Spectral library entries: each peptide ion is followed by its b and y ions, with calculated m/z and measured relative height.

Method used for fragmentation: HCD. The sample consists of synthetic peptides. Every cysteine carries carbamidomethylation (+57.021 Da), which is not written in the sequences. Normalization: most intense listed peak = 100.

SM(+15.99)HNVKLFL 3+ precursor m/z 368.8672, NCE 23
132.102;89% [y1] 186.570;2% [b3++] 235.075;7% [b2] 243.592;5% [b4++] 279.170;15% [y2] 293.126;2% [b5++] 357.174;15% [b6++] 372.134;9% [b3]
413.716;46% [b7++] 435.763;12% [y7++] 486.177;17% [b4] 487.250;100% [b8++] 509.281;22% [y8++] 520.349;21% [y4] 585.245;30% [b5] 619.418;4% [y5]
713.340;17% [b6] 733.461;3% [y6] 826.424;11% [b7]

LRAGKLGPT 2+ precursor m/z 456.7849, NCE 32
120.066;9% [y1] 217.118;100% [y2] 270.192;10% [b2] 274.140;30% [y3] 320.219;4% [b6++] 348.729;10% [b7++] 387.224;3% [y4] 397.256;15% [b8++]
398.251;7% [b4] 400.243;4% [y8++] 526.346;48% [b5] 572.340;3% [y6] 639.430;49% [b6] 643.377;18% [y7] 696.452;84% [b7]

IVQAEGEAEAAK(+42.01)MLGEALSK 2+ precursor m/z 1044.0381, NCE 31
147.113;17% [y1] 213.160;40% [b2] 234.145;46% [y2] 341.218;97% [b3] 347.229;23% [y3] 412.255;45% [b4] 418.266;50% [y4] 541.298;21% [b5]
547.309;19% [y5] 598.320;6% [b6] 604.330;100% [y6] 717.414;74% [y7] 727.362;8% [b7] 798.399;7% [b8] 848.455;79% [y8] 927.469;9% [b18++]
998.479;15% [b10] 1018.560;73% [y9] 1069.516;8% [b11] 1089.597;77% [y10] 1160.634;68% [y11] 1289.677;64% [y12] 1360.714;68% [y13] 1489.757;18% [y14]
1546.778;67% [y15] 1675.821;39% [y16] 1746.858;25% [y17]

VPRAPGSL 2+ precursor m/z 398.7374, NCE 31
132.102;39% [y1] 197.128;3% [b2] 219.134;18% [y2] 289.674;1% [b6++] 349.203;16% [y7++] 353.230;7% [b3] 373.208;6% [y4] 424.267;10% [b4]
444.245;2% [y5] 578.341;31% [b6] 600.346;16% [y6] 665.373;29% [b7] 697.399;100% [y7]

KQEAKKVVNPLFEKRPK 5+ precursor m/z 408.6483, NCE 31
147.113;5% [y1] 244.166;11% [y2] 257.161;3% [b2] 264.684;7% [y4++] 329.206;5% [y5++] 338.875;44% [y8+++] 342.542;1% [b9+++] 357.219;3% [b6++]
374.893;5% [b10+++] 386.203;6% [b3] 400.267;23% [y3] 402.740;100% [y6++] 406.753;9% [b7++] 456.287;33% [b8++] 457.241;2% [b4] 459.282;41% [y7++]
507.808;79% [y8++] 513.309;32% [b9++] 528.362;49% [y4] 561.835;3% [b10++] 564.830;3% [y9++] 585.336;6% [b5] 614.364;1% [y10++] 618.377;2% [b11++]
657.404;35% [y5] 713.430;1% [b6] 804.473;35% [y6] 812.499;1% [b7] 917.557;8% [y7]

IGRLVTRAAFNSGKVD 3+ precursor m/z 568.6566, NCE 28
134.045;3% [y1] 233.113;17% [y2] 361.208;3% [y3] 398.761;3% [b7++] 469.798;3% [b9++] 543.333;5% [b10++] 600.354;12% [b11++] 643.870;18% [b12++]
672.381;100% [b13++] 736.428;78% [b14++]

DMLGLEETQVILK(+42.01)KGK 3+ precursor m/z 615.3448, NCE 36
147.113;39% [y1] 204.134;44% [y2] 247.075;100% [b2] 332.229;47% [y3] 502.335;56% [y4] 528.842;27% [y9++] 593.364;19% [y10++] 657.885;9% [y11++]
714.427;7% [y12++] 728.503;79% [y6] 742.938;30% [y13++] 799.480;18% [y14++] 827.571;50% [y7] 955.630;26% [y8] 1056.678;28% [y9] 1185.720;31% [y10]

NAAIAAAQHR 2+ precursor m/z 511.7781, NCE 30
175.119;9% [y1] 186.087;53% [b2] 257.124;65% [b3] 291.659;1% [y5++] 312.178;5% [y2] 327.178;5% [y6++] 370.208;12% [b4] 383.720;10% [y7++]
419.238;16% [y8++] 440.236;6% [y3] 441.246;5% [b5] 454.757;6% [y9++] 511.274;25% [y4] 512.283;30% [b6] 582.311;37% [y5] 583.320;8% [b7]
653.348;100% [y6] 766.432;50% [y7] 837.469;31% [y8]

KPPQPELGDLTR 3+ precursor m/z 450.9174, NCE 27
175.119;4% [y1] 226.137;2% [b4++] 226.155;5% [b2] 252.642;1% [y4++] 274.663;7% [b5++] 276.167;11% [y2] 281.153;1% [y5++] 323.208;2% [b3]
337.695;6% [y6++] 339.184;11% [b6++] 389.251;26% [y3] 395.727;7% [b7++] 424.237;2% [b8++] 450.743;34% [y8++] 451.266;67% [b4] 504.278;20% [y4]
548.319;1% [b5] 561.299;100% [y5] 563.299;4% [y10++] 611.825;2% [y11++] 674.383;59% [y6] 677.362;34% [b6] 790.446;4% [b7] 803.426;7% [y7]
900.479;6% [y8] 962.494;2% [b9]

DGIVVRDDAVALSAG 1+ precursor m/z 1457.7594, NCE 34
286.140;15% [b3] 385.208;15% [b4] 640.378;9% [b6] 755.405;25% [b7] 870.432;49% [b8] 941.469;6% [b9] 974.490;4% [y10] 1342.733;100% [y14]

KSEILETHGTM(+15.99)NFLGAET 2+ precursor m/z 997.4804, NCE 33
120.066;7% [y1] 216.134;19% [b2] 249.108;8% [y2] 345.177;23% [b3] 377.167;2% [y4] 458.261;35% [b4] 490.251;11% [y5] 498.261;3% [b9++]
548.785;15% [b10++] 571.345;21% [b5] 622.303;24% [b11++] 637.319;3% [y6] 679.324;100% [b12++] 700.388;20% [b6] 752.859;89% [b13++] 801.435;15% [b7]
809.401;23% [b14++] 837.911;22% [b15++] 873.430;19% [b16++] 937.951;7% [b17++] 938.494;35% [b8] 995.516;11% [b9] 1096.563;18% [b10] 1193.526;4% [y11]
1243.599;5% [b11] 1357.642;7% [b12] 1504.710;3% [b13]

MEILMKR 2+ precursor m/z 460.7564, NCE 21
175.119;11% [y1] 261.090;94% [b2] 303.214;9% [y2] 330.715;54% [y5++] 374.174;25% [b3] 395.236;21% [y6++] 434.254;33% [y3] 487.258;7% [b4]
547.338;67% [y4] 618.299;3% [b5] 660.423;100% [y5] 789.465;35% [y6]

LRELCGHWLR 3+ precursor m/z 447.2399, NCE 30
175.119;26% [y1] 200.121;1% [b3++] 270.192;3% [b2] 288.203;25% [y2] 306.174;29% [y4++] 334.685;7% [y5++] 399.235;10% [b3] 414.700;9% [y6++]
433.719;23% [b7++] 471.242;2% [y7++] 474.282;100% [y3] 512.319;17% [b4] 526.758;12% [b8++] 535.764;4% [y8++] 583.300;4% [b9++] 611.341;17% [y4]
613.814;1% [y9++] 668.363;23% [y5] 672.350;12% [b5] 729.371;46% [b6] 828.393;5% [y6] 866.430;10% [b7]